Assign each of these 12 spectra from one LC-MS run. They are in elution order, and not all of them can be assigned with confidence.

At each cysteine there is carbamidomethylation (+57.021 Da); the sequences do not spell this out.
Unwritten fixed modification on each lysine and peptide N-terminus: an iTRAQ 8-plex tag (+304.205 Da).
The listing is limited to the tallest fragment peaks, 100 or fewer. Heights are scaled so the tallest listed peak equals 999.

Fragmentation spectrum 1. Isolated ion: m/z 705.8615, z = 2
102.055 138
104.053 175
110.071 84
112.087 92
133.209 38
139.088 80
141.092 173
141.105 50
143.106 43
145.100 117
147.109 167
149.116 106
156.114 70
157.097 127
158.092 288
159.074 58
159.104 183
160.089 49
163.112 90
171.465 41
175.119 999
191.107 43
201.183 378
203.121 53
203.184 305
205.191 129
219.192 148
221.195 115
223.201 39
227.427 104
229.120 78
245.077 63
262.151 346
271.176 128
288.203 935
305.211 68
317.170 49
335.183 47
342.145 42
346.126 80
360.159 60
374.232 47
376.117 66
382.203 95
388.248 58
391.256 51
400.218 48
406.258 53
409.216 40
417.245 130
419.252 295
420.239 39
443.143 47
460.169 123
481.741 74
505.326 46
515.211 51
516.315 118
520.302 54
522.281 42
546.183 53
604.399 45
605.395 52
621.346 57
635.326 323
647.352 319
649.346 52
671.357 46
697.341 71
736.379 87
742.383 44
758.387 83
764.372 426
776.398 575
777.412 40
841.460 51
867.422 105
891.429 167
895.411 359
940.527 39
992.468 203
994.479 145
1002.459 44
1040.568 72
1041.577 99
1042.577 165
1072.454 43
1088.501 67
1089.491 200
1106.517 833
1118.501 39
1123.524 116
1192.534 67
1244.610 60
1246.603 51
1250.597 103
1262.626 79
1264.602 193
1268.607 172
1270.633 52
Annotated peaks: 175.119 y1, 288.203 y2, 776.398 y6, 764.372 b4, 895.411 b5, 635.326 b3, 647.352 y5, 419.252 b1, 158.092 y1-NH3, 992.468 y8, 104.053 immonium M, 891.429 y7, 994.479 b6, 102.055 immonium E, 417.245 y3, 271.176 y2-NH3, 516.315 y4, 1123.524 b7, 867.422 a5, 112.087 immonium R-NH3, 736.379 a4, 758.387 y6-H2O, 346.126 internal TDE, 229.120 internal VE, 697.341 p-NH3 2+, 305.211 cleaved tag, 376.117 internal DEM, 245.077 internal DE, 360.159 internal EMV, 520.302 b2, 391.256 a1, 400.218 y3-NH3, 342.145 internal EMV-H2O
Ranked matches:
1. NTDEMVELR | high, 99%
PTMs: only the fixed ones
Error: -3.0 ppm
Matched intensity: 50%

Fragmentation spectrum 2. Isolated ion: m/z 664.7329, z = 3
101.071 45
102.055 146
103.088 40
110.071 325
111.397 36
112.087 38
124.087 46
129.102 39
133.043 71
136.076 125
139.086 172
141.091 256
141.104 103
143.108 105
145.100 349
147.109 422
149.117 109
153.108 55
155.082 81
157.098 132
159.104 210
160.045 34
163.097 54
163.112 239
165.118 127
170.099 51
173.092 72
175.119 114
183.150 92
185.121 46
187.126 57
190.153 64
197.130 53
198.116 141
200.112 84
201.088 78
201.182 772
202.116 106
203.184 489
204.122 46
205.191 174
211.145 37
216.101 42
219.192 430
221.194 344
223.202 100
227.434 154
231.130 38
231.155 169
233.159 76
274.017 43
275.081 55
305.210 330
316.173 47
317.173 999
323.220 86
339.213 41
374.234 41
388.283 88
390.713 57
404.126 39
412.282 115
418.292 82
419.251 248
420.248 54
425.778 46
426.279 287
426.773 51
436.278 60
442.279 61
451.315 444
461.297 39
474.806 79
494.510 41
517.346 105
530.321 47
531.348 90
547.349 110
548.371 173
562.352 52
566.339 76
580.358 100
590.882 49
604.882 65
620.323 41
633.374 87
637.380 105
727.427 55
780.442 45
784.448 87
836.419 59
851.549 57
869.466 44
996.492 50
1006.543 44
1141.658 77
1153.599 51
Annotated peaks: 451.315 y1, 305.210 cleaved tag, 426.279 b2 2+, 419.251 b1, 637.380 y3, 531.348 b4 2+, 784.448 y4, 474.806 b3 2+, 1141.658 y7, 566.339 y2, 604.882 b5 2+, 851.549 b2
Ranked matches:
1. NKPLFFADK | fairly high, 90%
PTMs: only the fixed ones
Error: -10.2 ppm
Matched intensity: 16%

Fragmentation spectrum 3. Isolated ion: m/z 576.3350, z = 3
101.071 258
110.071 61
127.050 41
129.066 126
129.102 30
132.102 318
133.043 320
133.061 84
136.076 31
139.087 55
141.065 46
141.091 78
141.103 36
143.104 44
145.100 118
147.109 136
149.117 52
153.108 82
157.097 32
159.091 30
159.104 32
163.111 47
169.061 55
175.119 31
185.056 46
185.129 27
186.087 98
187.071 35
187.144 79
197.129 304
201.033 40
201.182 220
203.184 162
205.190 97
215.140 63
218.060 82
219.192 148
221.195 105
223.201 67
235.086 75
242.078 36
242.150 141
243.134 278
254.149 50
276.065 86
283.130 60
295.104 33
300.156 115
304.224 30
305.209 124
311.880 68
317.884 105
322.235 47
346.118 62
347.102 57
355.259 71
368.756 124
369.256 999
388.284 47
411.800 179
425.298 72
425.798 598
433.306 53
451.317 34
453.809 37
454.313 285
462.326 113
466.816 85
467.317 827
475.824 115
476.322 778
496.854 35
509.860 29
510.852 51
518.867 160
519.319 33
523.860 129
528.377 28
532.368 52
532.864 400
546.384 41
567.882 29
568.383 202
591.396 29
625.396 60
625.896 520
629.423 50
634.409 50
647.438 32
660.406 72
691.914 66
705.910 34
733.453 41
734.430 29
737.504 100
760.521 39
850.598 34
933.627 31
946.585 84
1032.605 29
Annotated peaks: 369.256 b1 2+, 467.317 b3-H2O 2+, 476.322 b3 2+, 425.798 b2 2+, 625.896 b6 2+, 532.864 b4 2+, 133.043 immonium C(cam), 132.102 y1, 243.134 y2-NH3, 101.071 immonium Q, 568.383 b5 2+, 242.150 y2-H2O, 523.860 b4-H2O 2+, 305.209 cleaved tag, 300.156 y3-NH3, 737.504 b1, 186.087 internal GQ, 276.065 internal DC, 218.060 internal CG, 346.118 internal CGQ, 347.102 internal ADC, 187.071 internal AD, 850.598 b2, 705.910 b7 2+, 933.627 b3-H2O, 734.430 b8 2+, 185.129 internal IA
Ranked matches:
1. KITIADCGQI | high, 99%
PTMs: only the fixed ones
Error: -4.5 ppm
Matched intensity: 56%

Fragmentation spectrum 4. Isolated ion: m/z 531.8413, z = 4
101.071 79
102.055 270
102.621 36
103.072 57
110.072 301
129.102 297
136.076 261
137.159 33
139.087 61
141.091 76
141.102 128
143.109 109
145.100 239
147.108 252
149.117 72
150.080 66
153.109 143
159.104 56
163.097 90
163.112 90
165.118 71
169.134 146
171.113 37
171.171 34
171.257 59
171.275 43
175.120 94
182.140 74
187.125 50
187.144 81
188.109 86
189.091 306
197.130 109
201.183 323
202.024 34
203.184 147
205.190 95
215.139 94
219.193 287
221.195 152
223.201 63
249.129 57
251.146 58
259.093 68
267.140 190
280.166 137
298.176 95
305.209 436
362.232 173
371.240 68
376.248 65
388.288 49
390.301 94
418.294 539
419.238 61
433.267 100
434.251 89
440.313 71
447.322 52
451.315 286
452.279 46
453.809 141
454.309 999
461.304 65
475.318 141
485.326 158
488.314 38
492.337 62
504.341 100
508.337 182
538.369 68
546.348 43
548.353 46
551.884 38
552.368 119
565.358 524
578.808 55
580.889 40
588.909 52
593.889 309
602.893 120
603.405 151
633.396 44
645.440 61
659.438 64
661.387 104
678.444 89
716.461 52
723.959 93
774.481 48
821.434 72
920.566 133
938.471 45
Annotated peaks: 454.309 b3 2+, 565.358 y3, 305.209 cleaved tag, 593.889 b6-H2O 2+, 451.315 y1, 102.055 immonium E, 508.337 y2, 362.232 b1, 475.318 b2, 280.166 internal PVT-H2O, 920.566 y6, 602.893 b6 2+, 552.368 b5 2+, 298.176 internal PVT, 723.959 b8 2+, 678.444 y4, 659.438 b7 2+, 447.322 a2, 452.279 y6-NH3 2+
Ranked matches:
1. GIKPVTLELGGK | high, 99%
PTMs: only the fixed ones
Error: -4.0 ppm
Matched intensity: 35%
Source protein: 4-trimethylaminobutyraldehyde dehydrogenase (ALDH9A1, A0A8C2QRR7)

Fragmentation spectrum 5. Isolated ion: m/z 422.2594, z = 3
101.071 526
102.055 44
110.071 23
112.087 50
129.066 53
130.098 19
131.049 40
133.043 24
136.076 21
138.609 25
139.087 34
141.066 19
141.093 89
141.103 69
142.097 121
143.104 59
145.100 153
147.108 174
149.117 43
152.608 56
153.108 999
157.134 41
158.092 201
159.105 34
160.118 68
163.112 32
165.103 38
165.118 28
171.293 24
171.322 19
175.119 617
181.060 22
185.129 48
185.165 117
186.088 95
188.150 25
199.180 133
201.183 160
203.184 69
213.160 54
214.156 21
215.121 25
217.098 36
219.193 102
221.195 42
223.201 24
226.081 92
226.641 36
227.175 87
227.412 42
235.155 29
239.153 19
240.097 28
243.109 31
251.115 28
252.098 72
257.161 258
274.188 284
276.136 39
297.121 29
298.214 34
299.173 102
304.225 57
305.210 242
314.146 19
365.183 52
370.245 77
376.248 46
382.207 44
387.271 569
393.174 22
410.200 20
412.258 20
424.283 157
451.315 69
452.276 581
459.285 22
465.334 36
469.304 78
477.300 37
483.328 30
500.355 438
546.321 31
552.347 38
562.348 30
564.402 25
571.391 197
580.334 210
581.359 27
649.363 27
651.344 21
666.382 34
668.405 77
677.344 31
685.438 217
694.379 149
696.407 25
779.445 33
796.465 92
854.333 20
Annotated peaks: 175.119 y1, 452.276 b1, 387.271 y3, 101.071 immonium Q, 500.355 y4, 274.188 y2, 257.161 y2-NH3, 305.210 cleaved tag, 685.438 y6, 580.334 b2, 158.092 y1-NH3, 571.391 y5, 424.283 a1, 694.379 b3, 199.180 internal LL-CO, 185.165 internal LV-CO, 299.173 internal NAL, 186.088 internal NA, 796.465 y7-NH3, 227.175 internal LL, 370.245 y3-NH3, 668.405 y6-NH3, 213.160 internal LV, 112.087 immonium R-NH3, 185.129 internal AL, 157.134 internal AL-CO, 552.347 a2, 298.214 internal ALL, 666.382 a3, 677.344 b3-NH3, 243.109 internal QN, 483.328 y4-NH3, 412.258 internal NALL, 314.146 internal QNA
Ranked matches:
1. FQNALLVR | low, 50%
2. FQNALIVR | low, 50%
I/L variants: identical fragment masses.

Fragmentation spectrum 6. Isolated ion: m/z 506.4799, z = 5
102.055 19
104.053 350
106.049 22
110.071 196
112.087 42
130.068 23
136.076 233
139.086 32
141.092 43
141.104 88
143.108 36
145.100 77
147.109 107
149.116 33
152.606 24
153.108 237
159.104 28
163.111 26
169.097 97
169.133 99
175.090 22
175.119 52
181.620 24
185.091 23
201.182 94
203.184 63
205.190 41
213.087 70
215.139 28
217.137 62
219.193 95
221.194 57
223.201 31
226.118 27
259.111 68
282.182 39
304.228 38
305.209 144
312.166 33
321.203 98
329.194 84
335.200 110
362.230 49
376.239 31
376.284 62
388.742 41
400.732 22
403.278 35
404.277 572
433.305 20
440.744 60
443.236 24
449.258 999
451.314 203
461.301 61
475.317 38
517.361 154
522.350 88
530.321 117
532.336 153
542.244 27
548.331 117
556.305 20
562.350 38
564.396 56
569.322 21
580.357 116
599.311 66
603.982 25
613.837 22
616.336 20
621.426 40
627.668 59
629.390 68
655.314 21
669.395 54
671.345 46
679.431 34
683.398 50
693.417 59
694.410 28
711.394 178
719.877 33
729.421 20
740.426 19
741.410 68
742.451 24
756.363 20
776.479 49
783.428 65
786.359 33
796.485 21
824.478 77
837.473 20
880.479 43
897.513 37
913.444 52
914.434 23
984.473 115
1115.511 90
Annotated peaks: 449.258 y8 2+, 404.277 b1, 104.053 immonium M, 517.361 b2, 329.194 y3, 599.311 y5-NH3, 783.428 y7-NH3, 376.284 a1, 440.744 y8-NH3 2+, 627.668 y17 3+, 175.119 y1, 671.345 y12 2+, 880.479 y8-NH3, 112.087 immonium R-NH3, 282.182 internal PAL, 897.513 y8, 719.877 y13 2+, 312.166 y3-NH3, 542.244 internal PDTLD, 603.982 y16 3+, 443.236 internal ATNR, 613.837 y11 2+, 400.732 y7 2+, 569.322 internal PALMR, 729.421 y6, 616.336 y5
Ranked matches:
1. VLMATNRPDTLDPALMRPGR | high, 99%
PTMs: only the fixed ones
Error: -1.5 ppm
Matched intensity: 38%
Source protein: 26S proteasome regulatory subunit 7 (PSMC2, A0A8C2XU47)

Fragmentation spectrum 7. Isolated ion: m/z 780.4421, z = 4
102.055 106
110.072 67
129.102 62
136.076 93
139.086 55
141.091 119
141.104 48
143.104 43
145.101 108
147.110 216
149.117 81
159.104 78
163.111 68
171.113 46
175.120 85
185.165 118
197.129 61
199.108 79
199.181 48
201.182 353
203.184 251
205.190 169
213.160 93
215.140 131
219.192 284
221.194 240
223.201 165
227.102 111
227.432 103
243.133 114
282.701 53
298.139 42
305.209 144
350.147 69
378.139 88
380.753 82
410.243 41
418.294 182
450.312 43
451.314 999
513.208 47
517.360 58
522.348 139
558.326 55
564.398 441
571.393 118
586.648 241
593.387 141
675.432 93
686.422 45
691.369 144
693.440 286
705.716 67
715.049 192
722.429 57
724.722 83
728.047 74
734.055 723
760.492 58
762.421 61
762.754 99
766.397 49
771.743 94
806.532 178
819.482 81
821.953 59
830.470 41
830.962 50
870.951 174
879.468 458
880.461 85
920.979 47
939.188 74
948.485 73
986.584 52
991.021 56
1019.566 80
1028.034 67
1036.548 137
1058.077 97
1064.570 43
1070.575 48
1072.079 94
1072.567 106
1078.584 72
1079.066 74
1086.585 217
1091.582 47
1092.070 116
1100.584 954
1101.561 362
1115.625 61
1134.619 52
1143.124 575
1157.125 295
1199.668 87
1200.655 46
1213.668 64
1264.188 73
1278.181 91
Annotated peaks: 451.314 y1, 1100.584 b18 2+, 734.055 b18 3+, 879.468 b12 2+, 564.398 y2, 1157.125 b19 2+, 693.440 y3, 586.648 b12 3+, 715.049 b17 3+, 418.294 b1, 806.532 y4, 870.951 b12-NH3 2+, 305.209 cleaved tag, 691.369 b16 3+, 1036.548 b16 2+, 215.140 internal EL-CO, 1092.070 b18-NH3 2+, 243.133 internal EL, 227.102 internal PE, 102.055 immonium E, 1058.077 y17-H2O 2+, 1072.079 b17 2+, 771.743 b19 3+, 675.432 y3-H2O, 1278.181 b21 2+, 380.753 b4 2+, 199.108 internal PE-CO, 1028.034 b16-NH3 2+, 1213.668 b20 2+, 1115.625 b7, 821.953 b11 2+, 517.360 b2, 760.492 b4, 558.326 b7 2+, 282.701 y2 2+, 986.584 b6, 1091.582 b18-H2O 2+, 171.113 internal GL
Ranked matches:
1. IVSRPEELREEDVGTGAGLLEIK | high, 99%
PTMs: only the fixed ones
Error: -3.3 ppm
Matched intensity: 53%

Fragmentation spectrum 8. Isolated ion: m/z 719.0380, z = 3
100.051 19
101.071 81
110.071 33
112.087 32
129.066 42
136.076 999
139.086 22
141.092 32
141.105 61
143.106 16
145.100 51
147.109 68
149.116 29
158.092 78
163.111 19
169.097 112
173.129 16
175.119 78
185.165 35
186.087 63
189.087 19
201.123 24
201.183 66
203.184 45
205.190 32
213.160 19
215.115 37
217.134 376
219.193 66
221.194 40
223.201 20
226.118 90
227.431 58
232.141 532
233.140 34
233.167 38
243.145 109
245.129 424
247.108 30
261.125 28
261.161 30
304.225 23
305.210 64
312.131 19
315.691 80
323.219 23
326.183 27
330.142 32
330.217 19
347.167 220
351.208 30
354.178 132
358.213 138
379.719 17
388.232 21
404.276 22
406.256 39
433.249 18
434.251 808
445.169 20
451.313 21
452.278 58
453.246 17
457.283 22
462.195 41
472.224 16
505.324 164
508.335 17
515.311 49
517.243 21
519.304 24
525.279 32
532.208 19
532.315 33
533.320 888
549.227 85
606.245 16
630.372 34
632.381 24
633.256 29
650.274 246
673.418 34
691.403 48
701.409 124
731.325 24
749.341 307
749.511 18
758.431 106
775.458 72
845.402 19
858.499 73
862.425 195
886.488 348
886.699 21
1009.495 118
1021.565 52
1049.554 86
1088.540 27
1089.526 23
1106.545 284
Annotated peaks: 136.076 immonium Y, 533.320 b2, 434.251 b1, 232.141 y2, 245.129 internal PF, 217.134 internal PF-CO, 886.488 b6, 749.341 y7, 1106.545 y10, 650.274 y6, 347.167 y3, 862.425 y8, 505.324 a2, 358.213 internal PFI, 354.178 internal PAGQ, 701.409 b4, 1009.495 y9, 169.097 internal PA, 758.431 b5, 226.118 internal PAG, 1049.554 b7, 549.227 y5, 101.071 immonium Q, 175.119 y1, 158.092 y1-NH3, 858.499 a6, 305.210 cleaved tag, 186.087 internal GQ, 1021.565 a7, 515.311 b2-H2O, 129.066 internal AG, 462.195 y4, 406.256 a1, 233.167 internal FI-CO, 215.115 y2-NH3, 185.165 internal IV-CO, 630.372 b3, 673.418 a4, 330.142 y3-NH3, 112.087 immonium R-NH3, 261.161 internal FI, 633.256 y6-NH3, 261.125 internal YP, 1088.540 y10-H2O, 731.325 y7-H2O, 201.123 internal VT, 1089.526 y10-NH3, 457.283 internal PFIV, 517.243 internal PAGQY, 445.169 y4-NH3, 213.160 internal IV, 532.208 y5-NH3, 189.087 internal TS, 845.402 y8-NH3, 173.129 internal VT-CO
Ranked matches:
1. EVPAGQYPFIVTSDDGR | high, 99%
PTMs: only the fixed ones
Error: +1.0 ppm
Matched intensity: 84%

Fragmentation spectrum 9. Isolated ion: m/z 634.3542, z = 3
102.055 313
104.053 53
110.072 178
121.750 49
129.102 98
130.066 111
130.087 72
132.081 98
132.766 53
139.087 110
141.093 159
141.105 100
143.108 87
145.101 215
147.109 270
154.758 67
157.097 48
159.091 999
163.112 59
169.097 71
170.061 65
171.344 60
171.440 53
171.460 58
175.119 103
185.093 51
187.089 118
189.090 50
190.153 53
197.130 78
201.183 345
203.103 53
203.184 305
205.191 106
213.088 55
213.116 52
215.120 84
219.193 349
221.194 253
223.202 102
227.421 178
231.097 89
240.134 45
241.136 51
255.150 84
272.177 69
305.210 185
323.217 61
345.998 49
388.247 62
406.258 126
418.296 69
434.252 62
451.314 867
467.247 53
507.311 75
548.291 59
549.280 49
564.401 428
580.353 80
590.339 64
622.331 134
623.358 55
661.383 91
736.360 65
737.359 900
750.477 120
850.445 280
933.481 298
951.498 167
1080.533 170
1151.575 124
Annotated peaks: 159.091 immonium W, 737.359 b4, 451.314 y1, 564.401 y2, 102.055 immonium E, 933.481 b6-H2O, 850.445 b5, 305.210 cleaved tag, 1080.533 b7, 951.498 b6, 622.331 b3, 406.258 b1, 1151.575 b8, 750.477 y3, 231.097 internal TE, 507.311 b2, 213.088 internal TE-H2O, 203.103 internal TE-CO
Ranked matches:
1. TTDDLTEAWLK | high, 99%
PTMs: only the fixed ones
Error: +0.2 ppm
Matched intensity: 50%

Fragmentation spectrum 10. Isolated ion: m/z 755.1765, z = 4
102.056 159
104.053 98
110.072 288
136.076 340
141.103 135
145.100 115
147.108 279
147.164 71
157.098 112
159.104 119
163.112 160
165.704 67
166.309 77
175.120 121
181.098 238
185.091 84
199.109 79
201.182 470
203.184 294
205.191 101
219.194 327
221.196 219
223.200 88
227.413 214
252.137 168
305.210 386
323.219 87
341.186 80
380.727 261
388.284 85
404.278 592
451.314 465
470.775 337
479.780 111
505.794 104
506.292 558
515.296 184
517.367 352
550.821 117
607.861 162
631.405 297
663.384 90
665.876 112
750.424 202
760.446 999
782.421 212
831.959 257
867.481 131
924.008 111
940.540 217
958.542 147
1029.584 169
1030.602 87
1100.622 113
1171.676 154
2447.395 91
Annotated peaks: 760.446 b4, 404.278 b1, 451.314 y1, 305.210 cleaved tag, 517.367 b2, 136.076 immonium Y, 631.405 b3, 831.959 y9 2+, 940.540 b6-H2O, 782.421 y4, 750.424 y8 2+, 1029.584 b7, 607.861 y5 2+, 102.056 immonium E, 1171.676 b9, 958.542 b6, 867.481 y10 2+, 1100.622 b8, 924.008 y11 2+
Ranked matches:
1. VINEPTAAALAYGLDKSEDK | high, 99%
PTMs: only the fixed ones
Error: -2.6 ppm
Matched intensity: 47%

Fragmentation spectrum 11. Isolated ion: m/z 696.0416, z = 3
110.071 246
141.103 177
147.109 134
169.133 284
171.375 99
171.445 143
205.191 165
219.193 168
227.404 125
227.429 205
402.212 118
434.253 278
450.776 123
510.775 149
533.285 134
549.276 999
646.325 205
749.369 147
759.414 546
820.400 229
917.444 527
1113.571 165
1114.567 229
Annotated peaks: 549.276 b2, 759.414 b4, 917.444 y8, 434.253 b1, 820.400 y7, 1114.567 y10 isotope, 646.325 b3, 1113.571 y10, 749.369 y6, 533.285 y4, 402.212 y3-NH3
Ranked matches:
1. EDPLLTPVPASENPFR | high, 99%
PTMs: only the fixed ones
Error: -0.9 ppm
Matched intensity: 64%

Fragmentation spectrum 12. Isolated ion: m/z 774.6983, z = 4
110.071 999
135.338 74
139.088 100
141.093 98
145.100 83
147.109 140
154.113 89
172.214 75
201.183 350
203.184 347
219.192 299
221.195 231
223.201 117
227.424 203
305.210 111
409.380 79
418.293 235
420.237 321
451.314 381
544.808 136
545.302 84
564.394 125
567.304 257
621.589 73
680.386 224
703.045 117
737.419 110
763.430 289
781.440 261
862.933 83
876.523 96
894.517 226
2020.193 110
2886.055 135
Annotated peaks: 110.071 immonium H, 451.314 y1, 420.237 b1, 763.430 b4-H2O, 781.440 b4, 567.304 b2, 894.517 b5, 680.386 b3, 544.808 b7 2+, 564.394 y2, 703.045 b13 3+, 305.210 cleaved tag
Ranked matches:
1. DFLTLHGLQDDKDLQALLK | high, 99%
PTMs: only the fixed ones
Error: -5.0 ppm
Matched intensity: 52%

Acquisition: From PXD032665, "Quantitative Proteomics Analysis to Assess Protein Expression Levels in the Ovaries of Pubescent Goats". The sample material stems from Capra hircus. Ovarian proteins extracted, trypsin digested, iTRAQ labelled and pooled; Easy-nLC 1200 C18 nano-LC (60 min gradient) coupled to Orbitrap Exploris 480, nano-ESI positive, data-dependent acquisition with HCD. Sample conditions: strain: Anhui white goat; material: ovary; itraq mix: prepubertal and pubertal ovaries. Digestion enzyme: trypsin.